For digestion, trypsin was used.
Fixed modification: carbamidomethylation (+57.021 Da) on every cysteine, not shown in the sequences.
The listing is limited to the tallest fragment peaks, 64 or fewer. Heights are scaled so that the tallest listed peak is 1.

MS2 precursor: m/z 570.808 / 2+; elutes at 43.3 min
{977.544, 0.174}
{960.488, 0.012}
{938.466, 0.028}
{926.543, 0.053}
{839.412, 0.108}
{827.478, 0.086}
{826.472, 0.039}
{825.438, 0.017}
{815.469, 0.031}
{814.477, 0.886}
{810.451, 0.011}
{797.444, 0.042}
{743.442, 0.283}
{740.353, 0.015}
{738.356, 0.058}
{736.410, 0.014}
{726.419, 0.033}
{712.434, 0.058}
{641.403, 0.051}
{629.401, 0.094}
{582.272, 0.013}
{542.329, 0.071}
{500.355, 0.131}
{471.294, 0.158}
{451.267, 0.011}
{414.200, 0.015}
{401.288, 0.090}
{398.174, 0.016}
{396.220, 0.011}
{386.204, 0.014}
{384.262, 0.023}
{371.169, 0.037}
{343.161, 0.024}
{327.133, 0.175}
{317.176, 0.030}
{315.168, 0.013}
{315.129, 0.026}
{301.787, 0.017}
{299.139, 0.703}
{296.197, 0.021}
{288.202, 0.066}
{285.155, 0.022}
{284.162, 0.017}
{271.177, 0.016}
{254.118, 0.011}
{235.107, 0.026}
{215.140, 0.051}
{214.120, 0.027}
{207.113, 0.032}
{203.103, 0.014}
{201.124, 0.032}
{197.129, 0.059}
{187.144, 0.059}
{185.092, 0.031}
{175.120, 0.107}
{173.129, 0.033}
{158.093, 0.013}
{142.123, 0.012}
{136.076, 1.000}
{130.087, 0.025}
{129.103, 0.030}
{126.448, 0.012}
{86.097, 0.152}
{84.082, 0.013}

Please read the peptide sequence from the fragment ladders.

The 2+ precursor ion, m/z 570.808, has neutral mass 1139.601 Da.

y ladder as read from the C-terminus, with water plus a proton (19.018) as the base:
y1 175.120: +156.102 = R
y2 288.202: +113.082 = L/I
y3 401.288: +113.086 = L/I
y4 500.355: +99.067 = V
y5 629.401: +129.046 = E
y6 743.442: +114.041 = N
y7 814.477: +71.035 = A
y8 977.544: +163.067 = Y
Gap between the last y ion and the whole peptide (MH+): 163.06 = Y

b fragments, read from the N-terminus, starting with one proton (1.007):
b2 327.133: +326.126 = maybe Y + Y
b3 398.174: +71.041 = A

Record: peptide YYANEVLLR, matched; mass 1139.598 Da, calculated. Telling L from I takes more than these masses.

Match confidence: 0.99
Peak identities: y1 +R (175.120), y2 +L (288.202), y3 +L (401.288), y4 +V (500.355), y5 +E (629.401), y6 +N (743.442), y7 +A (814.477), y8 +Y (977.544), b2 +YY (327.133), b3 +A (398.174), y1-NH3 (158.093), y2-NH3 (271.177), y3-NH3 (384.262), y6-NH3 (726.419), y7-NH3 (797.444), a2 (299.139), internal YA-CO (207.113), internal YA (235.107), internal ANE (315.129), internal NEV (343.161), internal ANEV (414.200), imm. L/I (86.097), imm. Y (136.076)